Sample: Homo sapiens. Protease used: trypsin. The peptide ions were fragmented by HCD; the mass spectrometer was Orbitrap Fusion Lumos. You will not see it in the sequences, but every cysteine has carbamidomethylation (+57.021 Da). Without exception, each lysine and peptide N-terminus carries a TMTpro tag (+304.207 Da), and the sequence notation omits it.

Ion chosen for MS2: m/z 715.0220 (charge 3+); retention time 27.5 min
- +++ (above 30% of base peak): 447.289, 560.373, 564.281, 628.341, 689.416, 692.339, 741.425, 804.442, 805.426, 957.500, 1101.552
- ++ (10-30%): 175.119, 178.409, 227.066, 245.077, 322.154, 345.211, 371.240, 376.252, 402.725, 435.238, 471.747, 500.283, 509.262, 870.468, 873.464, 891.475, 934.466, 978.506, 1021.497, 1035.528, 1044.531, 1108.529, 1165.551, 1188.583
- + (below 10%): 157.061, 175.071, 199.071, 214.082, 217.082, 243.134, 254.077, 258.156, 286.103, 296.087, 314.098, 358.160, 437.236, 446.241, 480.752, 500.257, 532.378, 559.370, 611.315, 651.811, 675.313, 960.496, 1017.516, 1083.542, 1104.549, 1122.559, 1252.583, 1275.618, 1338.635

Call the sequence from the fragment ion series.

The precursor at m/z 715.0220 with charge 3+ has a neutral mass of 2142.044 Da.

We read the y series from the C-terminus, starting from water plus a proton (19.018):
y1 175.119: +156.101 = R
y2 322.154: +147.035 = M(+15.99)
y3 435.238: +113.084 = L/I
y4 564.281: +129.043 = E
y5 692.339: +128.058 = Q
y6 805.426: +113.087 = L/I
y7 934.466: +129.040 = E
y8 1021.497: +87.031 = S
y9 1108.529: +87.032 = S
y10 1165.551: +57.022 = G
y11 1252.583: +87.032 = S
From the last y ion to the intact peptide (MH+): 890.47 = unidentified residues

From the N-terminus, the b series, with one proton (1.007) as its origin:
b1 376.252: +375.245 = A with the terminal +304.21
b2 447.289: +71.037 = A
b3 560.373: +113.084 = L/I
b4 689.416: +129.043 = E
b5 804.442: +115.026 = D
b6 891.475: +87.033 = S
b7 978.506: +87.031 = S
b8 1035.528: +57.022 = G
b9 1122.559: +87.031 = S
b11 1338.635: +216.076 = a mass that would fit D + T, or E + S

We match the spectrum to AALEDSSGSSELQEIM[+15.9949]R, calculated mass 2142.044 Da. Telling L from I takes more than these masses.

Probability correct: 99%
Ions assigned: internal SS-H2O (157.061) | internal SS (175.071) | y1 (175.119) | internal SE-H2O (199.071) | internal SE (217.082) | internal ED-H2O (227.066) | internal LE (243.134) | internal ED (245.077) | y2-CH4SO (258.156) | y2 (322.154) | internal LED (358.160) | y3-CH4SO (371.240) | b1 (376.252) | y3 (435.238) | b2 (447.289) | y4-CH4SO (500.283) | a3 (532.378) | b3 (560.373) | y4 (564.281) | y5-CH4SO (628.341) | y5-NH3 (675.313) | b4 (689.416) | y5 (692.339) | y6-CH4SO (741.425) | b5 (804.442) | y6 (805.426) | y7-CH4SO (870.468) | b6-H2O (873.464) | b6 (891.475) | y7 (934.466) | y8-CH4SO (957.500) | b7-H2O (960.496) | b7 (978.506) | b8-H2O (1017.516) | y8 (1021.497) | b8 (1035.528) | y9-CH4SO (1044.531) | y10-CH4SO (1101.552) | b9-H2O (1104.549) | y9 (1108.529) | b9 (1122.559) | y10 (1165.551) | y11-CH4SO (1188.583) | y11 (1252.583) | y12-CH4SO (1275.618) | b11 (1338.635)